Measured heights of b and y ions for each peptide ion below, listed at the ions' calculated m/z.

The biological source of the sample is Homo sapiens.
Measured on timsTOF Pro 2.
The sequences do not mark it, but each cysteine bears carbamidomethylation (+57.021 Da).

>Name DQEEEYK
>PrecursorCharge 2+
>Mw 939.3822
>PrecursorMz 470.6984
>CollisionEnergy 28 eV
244.09 / 52 (b2), 310.18 / 66 (y2),
439.22 / 65 (y3), 502.18 / 49 (b4),
568.26 / 54 (y4), 697.30 / 100 (y5),
825.36 / 15 (y6)

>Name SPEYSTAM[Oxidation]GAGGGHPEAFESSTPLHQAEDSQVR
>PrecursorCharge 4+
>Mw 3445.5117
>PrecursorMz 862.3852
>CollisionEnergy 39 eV
314.13 / 37 (b3), 477.20 / 89 (b4),
489.28 / 36 (y4), 535.25 / 71 (y9 2+),
564.23 / 100 (b5), 604.30 / 50 (y5),
640.32 / 30 (y11 2+), 665.28 / 7 (b6),
690.85 / 49 (y12 2+), 708.80 / 58 (b15 2+),
733.35 / 46 (y6), 736.31 / 54 (b7),
777.88 / 59 (y14 2+), 804.38 / 56 (y7),
842.40 / 56 (y15 2+), 882.37 / 83 (b18 2+),
883.35 / 27 (b8), 932.44 / 24 (y8),
946.89 / 56 (b19 2+), 951.45 / 45 (y17 2+),
990.41 / 61 (b20 2+), 1011.41 / 21 (b10),
1015.97 / 50 (y18 2+), 1064.50 / 61 (y19 2+),
1068.43 / 53 (b11), 1069.50 / 23 (y9),
1161.54 / 67 (y21 2+), 1182.47 / 41 (b13),
1182.59 / 43 (y10), 1189.52 / 44 (b24 2+),
1190.05 / 41 (y22 2+), 1319.53 / 7 (b14)

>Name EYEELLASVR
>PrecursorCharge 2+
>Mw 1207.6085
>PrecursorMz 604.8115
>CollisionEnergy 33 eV
274.19 / 16 (y2), 293.11 / 20 (b2),
361.22 / 24 (y3), 422.16 / 24 (b3),
432.26 / 70 (y4), 545.34 / 84 (y5),
551.20 / 9 (b4), 658.42 / 80 (y6),
664.28 / 10 (b5), 777.37 / 4 (b6),
787.47 / 100 (y7), 848.40 / 3 (b7),
916.51 / 57 (y8), 1079.57 / 9 (y9)

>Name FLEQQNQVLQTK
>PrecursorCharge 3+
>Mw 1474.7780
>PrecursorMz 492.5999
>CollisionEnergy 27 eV
248.16 / 74 (y2), 261.16 / 28 (b2),
376.22 / 70 (y3), 390.20 / 77 (b3),
489.30 / 88 (y4), 518.26 / 52 (b4),
588.37 / 100 (y5), 646.32 / 50 (b5),
664.86 / 25 (y11 2+), 716.43 / 62 (y6),
760.36 / 50 (b6), 830.47 / 37 (y7),
888.42 / 90 (b7), 958.53 / 44 (y8)

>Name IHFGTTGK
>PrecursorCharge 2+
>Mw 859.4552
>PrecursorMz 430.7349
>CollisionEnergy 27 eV
204.13 / 35 (y2), 251.15 / 26 (b2),
305.18 / 43 (y3), 398.22 / 26 (b3),
406.23 / 27 (y4), 455.24 / 25 (b4),
463.25 / 66 (y5), 556.29 / 23 (b5),
610.32 / 100 (y6), 657.34 / 18 (b6),
714.36 / 28 (b7), 747.38 / 47 (y7)

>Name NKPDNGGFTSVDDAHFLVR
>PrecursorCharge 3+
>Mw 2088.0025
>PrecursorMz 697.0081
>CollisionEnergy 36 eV
243.15 / 21 (b2), 336.20 / 61 (y5 2+),
371.72 / 20 (y6 2+), 387.27 / 30 (y3),
429.24 / 57 (y7 2+), 455.22 / 42 (b4),
466.22 / 40 (b9 2+), 486.75 / 38 (y8 2+),
534.34 / 88 (y4), 536.28 / 55 (y9 2+),
559.27 / 40 (b11 2+), 569.27 / 39 (b5),
579.80 / 39 (y10 2+), 626.29 / 31 (b6),
630.32 / 35 (y11 2+), 671.40 / 39 (y5),
674.29 / 39 (b13 2+), 683.31 / 57 (b7),
732.37 / 37 (y13 2+), 742.44 / 100 (y6),
760.88 / 37 (y14 2+), 778.34 / 45 (b15 2+),
817.90 / 40 (y15 2+), 830.38 / 38 (b8),
851.88 / 47 (b16 2+), 857.46 / 38 (y7),
875.41 / 26 (y16 2+), 908.42 / 40 (b17 2+),
923.94 / 71 (y17 2+), 931.43 / 47 (b9),
957.95 / 38 (b18 2+), 972.49 / 52 (y8),
1018.46 / 47 (b10), 1071.56 / 63 (y9),
1117.53 / 36 (b11), 1158.59 / 17 (y10),
1259.64 / 7 (y11), 1347.58 / 33 (b13),
1463.73 / 9 (y13)

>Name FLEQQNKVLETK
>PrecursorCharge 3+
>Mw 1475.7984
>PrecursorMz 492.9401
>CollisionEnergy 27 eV
248.16 / 31 (y2), 261.16 / 17 (b2),
377.20 / 34 (y3), 390.20 / 8 (b3),
480.28 / 26 (y8 2+), 490.29 / 14 (y4),
518.26 / 21 (b4), 544.31 / 19 (y9 2+),
589.36 / 25 (y5), 608.83 / 100 (y10 2+),
615.33 / 17 (b10 2+), 665.37 / 50 (y11 2+),
665.85 / 24 (b11 2+), 717.45 / 18 (y6),
760.36 / 15 (b6), 831.49 / 24 (y7),
888.46 / 17 (b7), 959.55 / 21 (y8),
987.53 / 3 (b8), 1087.61 / 13 (y9),
1216.65 / 13 (y10)

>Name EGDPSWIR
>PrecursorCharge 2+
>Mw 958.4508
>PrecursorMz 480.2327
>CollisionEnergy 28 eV
288.20 / 63 (y2), 474.28 / 32 (y3),
561.31 / 100 (y4), 658.37 / 97 (y5),
773.39 / 16 (y6), 785.35 / 36 (b7),
830.42 / 15 (y7)

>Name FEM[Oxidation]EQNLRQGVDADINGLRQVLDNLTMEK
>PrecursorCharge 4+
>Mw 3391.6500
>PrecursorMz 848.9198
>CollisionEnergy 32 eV
277.12 / 100 (b2), 424.15 / 56 (b3),
508.24 / 48 (y4), 596.77 / 88 (b9 2+),
625.29 / 54 (b10 2+), 674.82 / 73 (b11 2+),
732.33 / 73 (b12 2+), 735.37 / 20 (y6),
758.91 / 76 (y13 2+), 795.30 / 54 (b6),
850.40 / 23 (y7), 938.93 / 80 (b16 2+),
963.48 / 60 (y8), 965.51 / 49 (y17 2+),
1023.02 / 71 (y18 2+)